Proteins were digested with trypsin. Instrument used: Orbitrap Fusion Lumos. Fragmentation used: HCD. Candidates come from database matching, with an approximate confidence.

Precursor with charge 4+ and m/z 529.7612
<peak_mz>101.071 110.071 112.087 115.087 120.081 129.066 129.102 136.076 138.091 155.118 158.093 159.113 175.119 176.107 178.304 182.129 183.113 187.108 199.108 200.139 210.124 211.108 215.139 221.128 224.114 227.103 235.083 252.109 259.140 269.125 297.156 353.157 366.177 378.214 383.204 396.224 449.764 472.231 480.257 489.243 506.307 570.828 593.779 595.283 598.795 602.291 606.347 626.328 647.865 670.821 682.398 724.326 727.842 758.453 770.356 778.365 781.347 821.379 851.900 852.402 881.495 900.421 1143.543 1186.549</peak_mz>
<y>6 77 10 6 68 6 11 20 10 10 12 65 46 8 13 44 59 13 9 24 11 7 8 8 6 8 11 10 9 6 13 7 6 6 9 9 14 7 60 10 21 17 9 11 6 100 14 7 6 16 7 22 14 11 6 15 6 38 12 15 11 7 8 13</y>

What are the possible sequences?
QVSVFTNHPERPEDGFTR [high]

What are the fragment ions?
101.071 → a1+
110.071 → imm H
112.087 → imm R-NH3
120.081 → imm F
158.093 → y1-NH3+
159.113 → VS-CO internal
175.119 → y1+
187.108 → VS internal
199.108 → PE-CO internal
200.139 → a2+
210.124 → b2-H2O+
211.108 → b2-NH3+
224.114 → NH-CO internal
227.103 → PE internal
252.109 → NH internal
259.140 → y2-NH3+
297.156 → b3-H2O+
353.157 → TNH internal
383.204 → PER internal
396.224 → b4-H2O+
480.257 → y4+
489.243 → y8++
593.779 → y10-NH3++
595.283 → y5+
602.291 → y10++
670.821 → y11++
724.326 → y6+
727.842 → y12++
778.365 → y13++
821.379 → y7+
851.900 → y14++
852.402 → y14++ isotope
1186.549 → y10-NH3+

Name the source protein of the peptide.
Glycogen debranching enzyme (O3P69_011987, A0AAW0SGA8), residues 515 to 532; number of other genes with the same peptide: 1.

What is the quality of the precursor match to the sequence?
Calculated m/z: 529.7606; error: +1.1 ppm.

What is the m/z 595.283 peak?
It is y5+ at m/z 595.283: the last 5 residues (DGFTR), charge 1+.